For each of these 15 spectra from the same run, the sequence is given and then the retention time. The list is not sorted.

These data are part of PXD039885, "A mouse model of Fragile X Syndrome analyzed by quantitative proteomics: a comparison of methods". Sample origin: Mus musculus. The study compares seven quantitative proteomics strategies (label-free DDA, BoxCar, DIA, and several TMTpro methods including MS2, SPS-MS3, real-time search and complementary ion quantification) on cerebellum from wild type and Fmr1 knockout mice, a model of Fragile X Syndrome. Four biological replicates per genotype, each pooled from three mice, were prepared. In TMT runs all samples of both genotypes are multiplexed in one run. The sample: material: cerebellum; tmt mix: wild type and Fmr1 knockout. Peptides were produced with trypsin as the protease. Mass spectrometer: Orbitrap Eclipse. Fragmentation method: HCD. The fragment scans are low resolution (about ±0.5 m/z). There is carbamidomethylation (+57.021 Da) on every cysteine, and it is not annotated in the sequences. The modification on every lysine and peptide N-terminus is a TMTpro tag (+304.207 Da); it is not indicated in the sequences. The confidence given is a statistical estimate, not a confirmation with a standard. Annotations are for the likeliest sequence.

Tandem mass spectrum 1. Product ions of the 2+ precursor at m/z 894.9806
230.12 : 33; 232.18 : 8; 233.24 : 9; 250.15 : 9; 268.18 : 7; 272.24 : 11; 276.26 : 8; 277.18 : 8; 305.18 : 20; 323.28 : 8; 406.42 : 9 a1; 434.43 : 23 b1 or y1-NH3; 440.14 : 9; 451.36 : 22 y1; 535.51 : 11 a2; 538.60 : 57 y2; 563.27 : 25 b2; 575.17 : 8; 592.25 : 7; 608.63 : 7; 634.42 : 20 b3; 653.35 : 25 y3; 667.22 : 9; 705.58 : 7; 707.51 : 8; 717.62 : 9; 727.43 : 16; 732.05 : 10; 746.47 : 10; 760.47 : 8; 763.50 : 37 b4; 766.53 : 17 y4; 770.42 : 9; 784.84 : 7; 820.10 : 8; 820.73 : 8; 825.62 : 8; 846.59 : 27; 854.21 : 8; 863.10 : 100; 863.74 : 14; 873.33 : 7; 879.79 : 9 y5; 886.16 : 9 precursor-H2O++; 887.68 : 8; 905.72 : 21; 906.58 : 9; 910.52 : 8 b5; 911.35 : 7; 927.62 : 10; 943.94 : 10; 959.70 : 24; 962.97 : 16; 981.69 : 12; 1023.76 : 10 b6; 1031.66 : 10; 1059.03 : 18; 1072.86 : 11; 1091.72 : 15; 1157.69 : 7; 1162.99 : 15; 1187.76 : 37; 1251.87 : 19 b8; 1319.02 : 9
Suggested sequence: EEAEM(+15.99)ILDSK
Confidence: almost certain, 99%
Retention time: 48.3 min

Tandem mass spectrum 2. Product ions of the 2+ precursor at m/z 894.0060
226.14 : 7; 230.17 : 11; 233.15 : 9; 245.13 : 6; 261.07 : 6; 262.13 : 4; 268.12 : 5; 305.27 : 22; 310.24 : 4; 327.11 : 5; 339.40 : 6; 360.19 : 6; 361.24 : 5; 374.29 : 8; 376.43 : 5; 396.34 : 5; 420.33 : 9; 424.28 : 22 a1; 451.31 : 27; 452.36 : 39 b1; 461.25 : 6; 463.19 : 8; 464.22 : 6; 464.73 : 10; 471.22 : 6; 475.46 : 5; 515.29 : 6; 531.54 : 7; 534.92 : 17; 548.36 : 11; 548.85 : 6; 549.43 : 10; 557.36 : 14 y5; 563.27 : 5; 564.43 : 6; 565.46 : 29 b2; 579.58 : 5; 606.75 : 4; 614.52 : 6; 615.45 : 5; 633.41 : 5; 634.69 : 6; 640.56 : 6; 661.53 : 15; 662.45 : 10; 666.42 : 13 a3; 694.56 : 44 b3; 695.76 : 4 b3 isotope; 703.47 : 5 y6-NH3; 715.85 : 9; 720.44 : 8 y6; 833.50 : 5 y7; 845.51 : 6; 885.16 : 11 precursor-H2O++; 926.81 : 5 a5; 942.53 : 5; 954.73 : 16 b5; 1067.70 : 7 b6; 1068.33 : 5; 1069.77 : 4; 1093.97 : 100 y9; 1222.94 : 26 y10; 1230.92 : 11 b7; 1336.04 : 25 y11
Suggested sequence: FLEPYIYPVVSR
Confidence: almost certain, 99%
Retention time: 63.8 min

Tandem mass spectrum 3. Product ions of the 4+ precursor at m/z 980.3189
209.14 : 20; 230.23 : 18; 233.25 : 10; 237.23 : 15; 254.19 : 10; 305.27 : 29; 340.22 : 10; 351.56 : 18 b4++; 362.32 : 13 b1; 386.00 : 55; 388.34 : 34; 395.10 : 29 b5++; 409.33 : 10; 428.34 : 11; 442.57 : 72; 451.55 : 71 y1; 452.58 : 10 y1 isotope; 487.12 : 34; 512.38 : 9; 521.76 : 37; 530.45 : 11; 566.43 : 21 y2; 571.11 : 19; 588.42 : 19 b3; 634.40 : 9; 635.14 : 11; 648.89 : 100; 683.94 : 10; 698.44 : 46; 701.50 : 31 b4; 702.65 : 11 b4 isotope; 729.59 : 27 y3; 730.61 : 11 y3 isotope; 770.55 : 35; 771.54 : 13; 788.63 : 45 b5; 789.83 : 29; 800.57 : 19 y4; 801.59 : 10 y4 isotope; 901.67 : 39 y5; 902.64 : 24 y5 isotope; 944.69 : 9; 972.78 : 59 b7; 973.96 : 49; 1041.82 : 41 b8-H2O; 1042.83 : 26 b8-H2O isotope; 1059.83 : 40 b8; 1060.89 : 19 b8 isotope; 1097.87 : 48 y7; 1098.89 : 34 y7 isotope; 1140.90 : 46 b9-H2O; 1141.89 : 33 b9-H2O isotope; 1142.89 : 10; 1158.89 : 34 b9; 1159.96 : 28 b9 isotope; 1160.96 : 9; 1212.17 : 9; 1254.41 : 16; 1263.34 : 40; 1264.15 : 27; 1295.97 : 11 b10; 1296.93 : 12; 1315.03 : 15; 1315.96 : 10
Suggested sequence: GPELSLASVHVPLESIKPSSALPVTAYDK
Confidence: almost certain, 99%
Retention time: 57.8 min

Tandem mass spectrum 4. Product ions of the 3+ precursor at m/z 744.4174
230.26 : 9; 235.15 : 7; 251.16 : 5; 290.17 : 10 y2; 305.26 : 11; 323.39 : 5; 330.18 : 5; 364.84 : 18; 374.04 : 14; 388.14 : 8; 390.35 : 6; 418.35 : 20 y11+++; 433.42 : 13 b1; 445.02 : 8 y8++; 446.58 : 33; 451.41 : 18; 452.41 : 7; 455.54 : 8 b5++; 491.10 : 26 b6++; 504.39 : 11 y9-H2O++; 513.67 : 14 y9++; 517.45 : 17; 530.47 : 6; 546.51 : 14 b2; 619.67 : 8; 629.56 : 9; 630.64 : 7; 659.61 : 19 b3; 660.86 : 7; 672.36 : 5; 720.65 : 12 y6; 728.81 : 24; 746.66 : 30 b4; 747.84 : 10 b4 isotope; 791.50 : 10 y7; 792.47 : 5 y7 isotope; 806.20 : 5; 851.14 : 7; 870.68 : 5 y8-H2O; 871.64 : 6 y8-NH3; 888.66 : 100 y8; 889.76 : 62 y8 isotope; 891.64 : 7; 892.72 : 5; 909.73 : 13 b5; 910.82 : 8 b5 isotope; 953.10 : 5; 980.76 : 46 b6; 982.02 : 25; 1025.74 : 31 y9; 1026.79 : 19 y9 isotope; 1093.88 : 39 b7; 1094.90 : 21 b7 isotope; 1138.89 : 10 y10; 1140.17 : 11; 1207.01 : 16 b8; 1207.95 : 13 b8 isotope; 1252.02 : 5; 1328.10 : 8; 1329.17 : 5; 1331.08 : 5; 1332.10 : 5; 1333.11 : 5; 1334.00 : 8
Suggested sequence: QLLSYALIHPATSLEDR
Confidence: almost certain, 99%
Retention time: 55.5 min

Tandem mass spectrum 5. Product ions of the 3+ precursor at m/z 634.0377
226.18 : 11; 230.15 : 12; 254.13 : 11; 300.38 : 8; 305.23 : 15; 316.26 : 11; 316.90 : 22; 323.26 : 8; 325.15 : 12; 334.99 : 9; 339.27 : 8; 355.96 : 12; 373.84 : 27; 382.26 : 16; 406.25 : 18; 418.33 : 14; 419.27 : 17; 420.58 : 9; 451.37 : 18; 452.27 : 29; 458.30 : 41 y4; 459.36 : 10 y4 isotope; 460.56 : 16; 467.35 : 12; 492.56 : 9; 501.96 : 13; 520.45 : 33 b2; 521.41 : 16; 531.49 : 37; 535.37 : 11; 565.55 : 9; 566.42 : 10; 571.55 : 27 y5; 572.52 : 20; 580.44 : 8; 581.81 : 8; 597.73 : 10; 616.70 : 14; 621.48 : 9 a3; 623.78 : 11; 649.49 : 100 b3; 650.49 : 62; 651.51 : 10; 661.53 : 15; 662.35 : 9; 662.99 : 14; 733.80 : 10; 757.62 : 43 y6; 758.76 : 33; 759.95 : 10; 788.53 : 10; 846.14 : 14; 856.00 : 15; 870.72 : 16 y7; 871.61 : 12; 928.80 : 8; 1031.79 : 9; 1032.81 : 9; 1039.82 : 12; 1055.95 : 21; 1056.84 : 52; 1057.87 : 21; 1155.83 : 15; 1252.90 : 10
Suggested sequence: NTEPVGQLWLGLLR
Confidence: almost certain, 99%
Retention time: 68.1 min

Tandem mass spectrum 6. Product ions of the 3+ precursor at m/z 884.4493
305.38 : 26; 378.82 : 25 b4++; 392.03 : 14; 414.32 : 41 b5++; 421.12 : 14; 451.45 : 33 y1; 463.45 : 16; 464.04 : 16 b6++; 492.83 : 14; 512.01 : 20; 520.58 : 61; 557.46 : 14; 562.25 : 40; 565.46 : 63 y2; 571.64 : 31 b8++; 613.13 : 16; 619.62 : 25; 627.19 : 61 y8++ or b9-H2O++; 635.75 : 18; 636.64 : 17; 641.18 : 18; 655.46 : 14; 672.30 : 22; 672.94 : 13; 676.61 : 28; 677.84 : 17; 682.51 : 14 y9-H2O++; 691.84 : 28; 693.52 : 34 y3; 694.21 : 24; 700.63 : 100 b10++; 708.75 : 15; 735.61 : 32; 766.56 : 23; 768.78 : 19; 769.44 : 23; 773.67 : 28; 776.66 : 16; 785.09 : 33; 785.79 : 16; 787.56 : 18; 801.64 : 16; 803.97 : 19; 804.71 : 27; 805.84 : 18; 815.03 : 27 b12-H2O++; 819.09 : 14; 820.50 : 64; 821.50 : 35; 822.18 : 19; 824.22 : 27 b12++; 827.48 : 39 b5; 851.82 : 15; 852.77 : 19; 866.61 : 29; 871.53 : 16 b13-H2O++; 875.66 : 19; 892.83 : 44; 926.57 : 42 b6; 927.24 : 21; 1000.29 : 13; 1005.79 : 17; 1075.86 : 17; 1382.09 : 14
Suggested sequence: QAHDAVNTEECSLAQQNK
Confidence: almost certain, 99%
Retention time: 34.4 min

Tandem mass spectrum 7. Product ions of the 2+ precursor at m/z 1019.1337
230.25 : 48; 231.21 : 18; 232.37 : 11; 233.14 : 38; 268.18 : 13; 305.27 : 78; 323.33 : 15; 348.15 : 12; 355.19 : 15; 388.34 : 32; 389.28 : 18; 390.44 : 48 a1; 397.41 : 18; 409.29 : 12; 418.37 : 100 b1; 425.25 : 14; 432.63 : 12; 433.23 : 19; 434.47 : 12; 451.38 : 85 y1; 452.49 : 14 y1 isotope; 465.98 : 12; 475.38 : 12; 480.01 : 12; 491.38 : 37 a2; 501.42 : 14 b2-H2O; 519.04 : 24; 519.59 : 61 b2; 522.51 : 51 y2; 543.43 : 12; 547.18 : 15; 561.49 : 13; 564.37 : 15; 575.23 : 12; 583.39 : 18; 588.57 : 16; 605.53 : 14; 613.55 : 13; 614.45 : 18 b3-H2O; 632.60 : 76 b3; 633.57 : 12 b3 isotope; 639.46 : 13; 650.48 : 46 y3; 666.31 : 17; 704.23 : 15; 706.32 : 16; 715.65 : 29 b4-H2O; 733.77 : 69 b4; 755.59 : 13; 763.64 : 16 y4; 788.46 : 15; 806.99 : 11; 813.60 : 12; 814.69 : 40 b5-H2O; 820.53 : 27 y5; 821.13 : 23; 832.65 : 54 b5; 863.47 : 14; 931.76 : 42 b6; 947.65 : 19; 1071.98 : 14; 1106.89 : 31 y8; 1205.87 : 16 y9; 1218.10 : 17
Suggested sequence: ITITVVSAQGLQAK
Confidence: almost certain, 99%
Retention time: 55.1 min

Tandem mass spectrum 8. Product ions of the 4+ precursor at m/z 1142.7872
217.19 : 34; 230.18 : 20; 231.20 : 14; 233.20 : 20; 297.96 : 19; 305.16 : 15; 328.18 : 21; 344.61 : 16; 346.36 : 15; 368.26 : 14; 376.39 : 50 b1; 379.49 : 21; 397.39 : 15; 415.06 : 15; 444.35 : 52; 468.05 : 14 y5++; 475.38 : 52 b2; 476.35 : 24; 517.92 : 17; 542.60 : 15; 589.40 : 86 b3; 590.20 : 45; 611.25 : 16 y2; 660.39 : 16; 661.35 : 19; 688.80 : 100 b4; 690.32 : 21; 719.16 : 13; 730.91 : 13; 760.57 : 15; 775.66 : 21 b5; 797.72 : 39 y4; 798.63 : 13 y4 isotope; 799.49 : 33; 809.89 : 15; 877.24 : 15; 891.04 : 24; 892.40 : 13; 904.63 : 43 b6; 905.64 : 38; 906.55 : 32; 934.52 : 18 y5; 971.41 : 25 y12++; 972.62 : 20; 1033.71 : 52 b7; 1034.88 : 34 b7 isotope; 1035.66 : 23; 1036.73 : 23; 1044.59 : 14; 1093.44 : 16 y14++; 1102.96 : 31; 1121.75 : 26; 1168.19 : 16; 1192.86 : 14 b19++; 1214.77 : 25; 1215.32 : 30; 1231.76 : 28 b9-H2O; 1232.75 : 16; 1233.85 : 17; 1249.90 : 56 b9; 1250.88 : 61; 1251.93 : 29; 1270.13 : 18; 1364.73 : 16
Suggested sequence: AVNVSEESEWTENSFQGGQEDGGDDKETHGECK
Confidence: almost certain, 99%
Retention time: 43.3 min

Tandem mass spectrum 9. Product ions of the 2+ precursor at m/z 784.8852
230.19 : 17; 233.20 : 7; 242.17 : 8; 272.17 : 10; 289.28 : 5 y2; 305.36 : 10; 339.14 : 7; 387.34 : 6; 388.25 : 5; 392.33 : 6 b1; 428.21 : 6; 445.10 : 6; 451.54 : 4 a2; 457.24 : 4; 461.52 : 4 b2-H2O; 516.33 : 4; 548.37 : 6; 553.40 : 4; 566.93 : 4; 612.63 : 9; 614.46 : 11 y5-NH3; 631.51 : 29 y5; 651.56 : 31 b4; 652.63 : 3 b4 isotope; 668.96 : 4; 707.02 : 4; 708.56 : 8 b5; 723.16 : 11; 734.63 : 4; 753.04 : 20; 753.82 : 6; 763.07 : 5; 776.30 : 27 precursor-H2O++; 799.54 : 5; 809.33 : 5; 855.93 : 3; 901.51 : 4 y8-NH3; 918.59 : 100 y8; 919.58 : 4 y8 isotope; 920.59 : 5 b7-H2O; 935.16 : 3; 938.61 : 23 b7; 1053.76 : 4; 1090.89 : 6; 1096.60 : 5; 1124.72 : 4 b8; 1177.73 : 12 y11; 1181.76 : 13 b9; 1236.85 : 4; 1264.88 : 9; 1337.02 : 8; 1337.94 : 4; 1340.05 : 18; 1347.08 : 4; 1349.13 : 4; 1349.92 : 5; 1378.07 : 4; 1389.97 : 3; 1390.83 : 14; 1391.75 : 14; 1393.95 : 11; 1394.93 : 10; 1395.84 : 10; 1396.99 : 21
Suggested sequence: SSGDGTEWGVNR
Confidence: almost certain, 99%
Retention time: 37.3 min

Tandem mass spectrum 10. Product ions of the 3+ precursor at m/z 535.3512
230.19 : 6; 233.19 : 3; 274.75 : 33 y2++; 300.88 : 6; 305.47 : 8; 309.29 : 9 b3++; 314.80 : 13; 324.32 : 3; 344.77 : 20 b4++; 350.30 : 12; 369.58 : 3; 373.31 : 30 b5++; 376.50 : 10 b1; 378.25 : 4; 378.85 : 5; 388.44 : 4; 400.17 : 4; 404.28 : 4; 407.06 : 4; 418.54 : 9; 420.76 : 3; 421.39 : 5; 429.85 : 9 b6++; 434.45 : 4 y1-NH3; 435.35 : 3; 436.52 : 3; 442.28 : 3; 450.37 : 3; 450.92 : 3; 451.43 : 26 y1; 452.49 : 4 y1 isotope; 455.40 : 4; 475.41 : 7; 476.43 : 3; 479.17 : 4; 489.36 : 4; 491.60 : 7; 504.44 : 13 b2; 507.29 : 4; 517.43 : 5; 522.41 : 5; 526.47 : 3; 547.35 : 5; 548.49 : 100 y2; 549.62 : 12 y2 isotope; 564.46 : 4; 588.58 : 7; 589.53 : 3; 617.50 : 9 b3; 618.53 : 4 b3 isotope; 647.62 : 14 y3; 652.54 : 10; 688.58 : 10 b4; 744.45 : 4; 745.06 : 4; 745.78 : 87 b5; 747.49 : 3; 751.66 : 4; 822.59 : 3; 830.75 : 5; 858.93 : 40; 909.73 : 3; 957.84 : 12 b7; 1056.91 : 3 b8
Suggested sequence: AQLAGLVVPK
Confidence: almost certain, 99%
Retention time: 53.8 min

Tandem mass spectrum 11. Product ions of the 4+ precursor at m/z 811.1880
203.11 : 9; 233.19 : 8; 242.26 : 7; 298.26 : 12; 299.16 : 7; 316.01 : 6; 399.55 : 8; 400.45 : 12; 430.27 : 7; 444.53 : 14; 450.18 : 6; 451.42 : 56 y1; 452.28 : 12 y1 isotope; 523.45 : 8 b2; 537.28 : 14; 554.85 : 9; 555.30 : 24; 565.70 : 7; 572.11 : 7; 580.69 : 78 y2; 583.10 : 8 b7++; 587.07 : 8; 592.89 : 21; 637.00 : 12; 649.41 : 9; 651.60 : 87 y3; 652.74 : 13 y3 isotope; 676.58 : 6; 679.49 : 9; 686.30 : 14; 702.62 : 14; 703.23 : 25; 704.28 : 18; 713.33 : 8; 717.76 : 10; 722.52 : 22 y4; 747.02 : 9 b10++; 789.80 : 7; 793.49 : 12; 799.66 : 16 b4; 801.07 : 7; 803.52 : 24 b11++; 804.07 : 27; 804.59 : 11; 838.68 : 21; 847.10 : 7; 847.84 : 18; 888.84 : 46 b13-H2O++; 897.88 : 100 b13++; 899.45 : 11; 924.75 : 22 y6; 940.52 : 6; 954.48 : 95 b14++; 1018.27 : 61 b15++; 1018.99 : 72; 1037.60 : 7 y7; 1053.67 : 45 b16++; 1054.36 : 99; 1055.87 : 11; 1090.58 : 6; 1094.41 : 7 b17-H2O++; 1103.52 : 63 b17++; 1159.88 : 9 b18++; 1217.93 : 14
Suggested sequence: FAYLYDSDRGLSTLQAVLDSAAEK
Confidence: almost certain, 99%
Retention time: 69.1 min

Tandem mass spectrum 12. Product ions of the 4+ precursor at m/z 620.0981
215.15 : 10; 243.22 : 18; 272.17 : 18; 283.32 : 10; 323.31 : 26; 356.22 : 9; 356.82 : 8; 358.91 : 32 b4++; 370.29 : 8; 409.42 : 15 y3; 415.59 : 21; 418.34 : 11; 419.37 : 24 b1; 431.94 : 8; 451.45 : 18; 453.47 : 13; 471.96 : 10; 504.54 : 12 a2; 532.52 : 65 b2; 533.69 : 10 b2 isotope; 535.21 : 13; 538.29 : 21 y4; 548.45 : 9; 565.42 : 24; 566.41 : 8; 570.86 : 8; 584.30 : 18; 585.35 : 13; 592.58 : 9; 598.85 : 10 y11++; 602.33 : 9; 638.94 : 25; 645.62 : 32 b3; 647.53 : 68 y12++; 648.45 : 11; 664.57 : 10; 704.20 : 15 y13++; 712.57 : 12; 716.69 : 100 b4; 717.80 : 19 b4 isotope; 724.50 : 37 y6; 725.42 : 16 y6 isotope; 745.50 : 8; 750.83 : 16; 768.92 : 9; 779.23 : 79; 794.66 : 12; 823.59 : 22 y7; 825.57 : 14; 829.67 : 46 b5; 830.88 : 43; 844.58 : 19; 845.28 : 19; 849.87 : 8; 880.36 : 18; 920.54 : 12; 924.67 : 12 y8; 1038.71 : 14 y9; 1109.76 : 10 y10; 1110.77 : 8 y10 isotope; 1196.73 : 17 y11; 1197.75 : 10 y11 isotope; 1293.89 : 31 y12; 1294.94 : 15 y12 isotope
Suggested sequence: NILALIELPSANTVGEEHPR
Confidence: almost certain, 99%
Retention time: 62.4 min

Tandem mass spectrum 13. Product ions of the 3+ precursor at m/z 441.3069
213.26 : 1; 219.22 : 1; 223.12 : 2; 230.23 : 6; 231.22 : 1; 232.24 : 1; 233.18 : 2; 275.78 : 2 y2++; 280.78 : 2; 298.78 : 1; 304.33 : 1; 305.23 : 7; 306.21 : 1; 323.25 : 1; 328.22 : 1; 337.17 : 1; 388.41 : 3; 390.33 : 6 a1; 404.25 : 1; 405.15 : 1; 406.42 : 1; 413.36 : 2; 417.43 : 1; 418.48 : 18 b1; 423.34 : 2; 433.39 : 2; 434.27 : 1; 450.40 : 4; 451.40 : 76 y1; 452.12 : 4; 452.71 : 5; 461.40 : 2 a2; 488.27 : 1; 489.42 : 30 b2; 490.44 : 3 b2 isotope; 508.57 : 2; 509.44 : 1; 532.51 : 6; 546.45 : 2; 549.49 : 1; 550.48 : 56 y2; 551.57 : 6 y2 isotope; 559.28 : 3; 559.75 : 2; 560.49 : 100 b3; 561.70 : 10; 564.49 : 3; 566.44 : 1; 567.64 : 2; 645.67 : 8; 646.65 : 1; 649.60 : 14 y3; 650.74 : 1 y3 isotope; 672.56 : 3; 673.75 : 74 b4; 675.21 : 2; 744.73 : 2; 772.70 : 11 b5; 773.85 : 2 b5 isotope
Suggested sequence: IAAIVVK
Confidence: almost certain, 99%
Retention time: 52.4 min

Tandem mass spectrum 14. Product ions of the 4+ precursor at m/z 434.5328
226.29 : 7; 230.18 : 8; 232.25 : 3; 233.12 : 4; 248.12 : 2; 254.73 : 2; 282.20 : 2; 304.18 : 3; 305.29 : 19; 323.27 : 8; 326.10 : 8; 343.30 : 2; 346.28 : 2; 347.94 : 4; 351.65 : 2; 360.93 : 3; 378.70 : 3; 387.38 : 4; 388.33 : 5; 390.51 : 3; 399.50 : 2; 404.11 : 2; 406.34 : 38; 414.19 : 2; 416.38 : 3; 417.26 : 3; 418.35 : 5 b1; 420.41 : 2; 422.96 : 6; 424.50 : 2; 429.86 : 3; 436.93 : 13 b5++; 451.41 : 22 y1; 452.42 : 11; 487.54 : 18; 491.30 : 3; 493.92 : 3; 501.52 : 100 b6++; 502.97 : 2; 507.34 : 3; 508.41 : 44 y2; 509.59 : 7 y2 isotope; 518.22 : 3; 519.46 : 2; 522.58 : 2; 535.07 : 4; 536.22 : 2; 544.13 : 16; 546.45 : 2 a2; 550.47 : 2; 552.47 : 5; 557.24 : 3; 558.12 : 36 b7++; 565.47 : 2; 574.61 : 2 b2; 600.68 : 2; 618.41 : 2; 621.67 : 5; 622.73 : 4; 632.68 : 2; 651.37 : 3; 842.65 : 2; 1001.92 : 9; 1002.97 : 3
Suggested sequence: LRQAVELLGK
Confidence: almost certain, 99%
Retention time: 50.5 min

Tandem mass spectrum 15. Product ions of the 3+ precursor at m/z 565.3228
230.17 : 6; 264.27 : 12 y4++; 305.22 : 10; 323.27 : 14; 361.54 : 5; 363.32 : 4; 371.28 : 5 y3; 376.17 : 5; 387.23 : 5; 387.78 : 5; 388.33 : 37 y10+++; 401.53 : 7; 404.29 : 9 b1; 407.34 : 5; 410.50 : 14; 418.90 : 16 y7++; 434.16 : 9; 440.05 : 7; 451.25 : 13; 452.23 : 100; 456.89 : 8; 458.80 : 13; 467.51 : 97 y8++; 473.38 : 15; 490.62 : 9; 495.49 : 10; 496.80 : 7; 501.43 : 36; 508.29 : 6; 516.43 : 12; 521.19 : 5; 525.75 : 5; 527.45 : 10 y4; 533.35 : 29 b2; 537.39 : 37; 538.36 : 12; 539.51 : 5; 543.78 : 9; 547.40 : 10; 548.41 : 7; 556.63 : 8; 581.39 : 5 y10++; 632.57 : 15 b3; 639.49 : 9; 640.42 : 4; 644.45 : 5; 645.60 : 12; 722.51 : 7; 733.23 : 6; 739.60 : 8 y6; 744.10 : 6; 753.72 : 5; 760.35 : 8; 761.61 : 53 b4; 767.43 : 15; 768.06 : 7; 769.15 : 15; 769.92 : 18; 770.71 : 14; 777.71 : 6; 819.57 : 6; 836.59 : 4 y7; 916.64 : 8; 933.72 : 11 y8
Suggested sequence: VEVEPPPDRPVR
Confidence: almost certain, 99%
Retention time: 35.6 min